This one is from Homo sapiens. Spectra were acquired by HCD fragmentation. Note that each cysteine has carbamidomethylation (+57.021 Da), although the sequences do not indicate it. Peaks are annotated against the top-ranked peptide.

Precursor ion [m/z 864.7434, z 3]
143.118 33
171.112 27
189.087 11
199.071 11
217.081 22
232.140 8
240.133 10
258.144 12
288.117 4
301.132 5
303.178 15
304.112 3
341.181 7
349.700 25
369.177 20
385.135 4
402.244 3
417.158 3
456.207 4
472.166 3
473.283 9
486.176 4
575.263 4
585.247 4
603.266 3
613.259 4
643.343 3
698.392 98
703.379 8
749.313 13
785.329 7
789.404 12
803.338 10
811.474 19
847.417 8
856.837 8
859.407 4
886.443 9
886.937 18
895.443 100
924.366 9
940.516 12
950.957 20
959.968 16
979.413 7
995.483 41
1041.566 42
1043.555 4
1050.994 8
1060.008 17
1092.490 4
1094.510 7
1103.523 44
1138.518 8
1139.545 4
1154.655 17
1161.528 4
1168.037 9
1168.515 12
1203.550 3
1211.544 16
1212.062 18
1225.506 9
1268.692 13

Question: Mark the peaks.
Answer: {"y2 +GR": 232.14, "y3 +A": 303.18, "y4 +V": 402.24, "y5 +A": 473.28, "y7 +PQ": 698.39, "y7++": 349.70, "y8 +L": 811.47, "y9 +E": 940.52, "y10 +T": 1041.57, "y11 +I": 1154.66, "y12 +N": 1268.69, "y13++ +H": 703.38, "y15++ +GD": 789.40, "y17++ +PD": 895.44, "y18++ +E": 959.97, "y19++ +A": 995.48, "y20++ +E": 1060.01, "y21++ +S": 1103.52, "y22++ +E": 1168.04, "y23++ +S": 1211.54, "b2 +GL": 171.11, "b3 +S": 258.14, "b6 +ESE": 603.27, "b8 +AE": 803.34, "y7-NH3++": 341.18, "y17-H2O++": 886.44, "y17-NH3++": 886.94, "y18-H2O++": 950.96, "y20-H2O++": 1050.99, "y21-H2O++": 1094.51, "b3-H2O": 240.13, "b4-H2O": 369.18, "b5-H2O": 456.21, "b6-H2O": 585.25, "b8-H2O": 785.33, "a2": 143.12, "a6": 575.26, "int(SE-CO)": 189.09, "int(SE-H2O)": 199.07, "int(SE)": 217.08, "int(SEA)": 288.12, "int(SES)": 304.11, "int(PDGD)": 385.14, "int(ESEA)": 417.16}

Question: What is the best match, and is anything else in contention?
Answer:
#1 GLSESEAEPDGDHNITELPQAVAGR | 0.99

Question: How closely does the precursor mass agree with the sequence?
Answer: m/z calculated: 864.7439. Resulting error: -0.6 ppm.

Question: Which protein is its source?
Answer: Suppressor of SWI4 1 homolog (PPAN, Q9NQ55), residues 236 to 260.

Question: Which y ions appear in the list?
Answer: y2, y3, y4, y5, y7, y8, y9, y10, y11, y12, y13, y15, y17, y18, y19, y20, y21, y22 and y23.